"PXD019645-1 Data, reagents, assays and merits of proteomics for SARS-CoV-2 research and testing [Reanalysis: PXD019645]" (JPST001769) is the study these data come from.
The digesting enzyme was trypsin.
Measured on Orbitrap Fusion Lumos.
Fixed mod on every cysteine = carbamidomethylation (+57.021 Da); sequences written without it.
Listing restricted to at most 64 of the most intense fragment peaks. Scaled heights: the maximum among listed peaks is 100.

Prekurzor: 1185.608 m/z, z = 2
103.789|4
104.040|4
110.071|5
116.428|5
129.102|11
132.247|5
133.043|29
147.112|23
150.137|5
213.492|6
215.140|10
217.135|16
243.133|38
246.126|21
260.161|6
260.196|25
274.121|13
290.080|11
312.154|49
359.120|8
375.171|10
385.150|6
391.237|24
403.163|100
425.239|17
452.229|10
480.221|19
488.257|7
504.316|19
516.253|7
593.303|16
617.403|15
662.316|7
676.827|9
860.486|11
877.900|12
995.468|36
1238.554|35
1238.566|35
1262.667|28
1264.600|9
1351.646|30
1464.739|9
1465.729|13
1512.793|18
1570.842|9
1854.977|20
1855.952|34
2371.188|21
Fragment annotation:
| m/z | ion |
|---|---|
| 403.163 | b3 |
| 243.133 | b2 |
| 995.468 | b9 |
| 133.043 | imm. C(cam) |
| 1262.667 | y11 |
| 260.196 | y2 |
| 391.237 | y3 |
| 147.112 | y1 |
| 246.126 | int CL-CO |
| 1854.977 | y17 |
| 480.221 | int PTSGH |
| 504.316 | y4 |
| 1512.793 | y13 |
| 593.303 | int PTSGHL |
| 617.403 | y5 |
| 274.121 | int CL |
| 860.486 | y7 |
| 290.080 | int EC |
| 129.102 | y1-H2O |
| 375.171 | a3 |
| 215.140 | a2 |
| 1264.600 | b12-H2O |
| 359.120 | int DQD |
| 516.253 | b4 |
| 385.150 | b3-H2O |
| 110.071 | imm. H |
Potential peptides:
#1 IECLPTSGHLSSLDQDLLMLK [near certain]
Modified residues: only the fixed ones; Elemental formula: C102H172N26O34S2; Theoretical neutral mass: 2369.1971 Da; Matched intensity: 60%; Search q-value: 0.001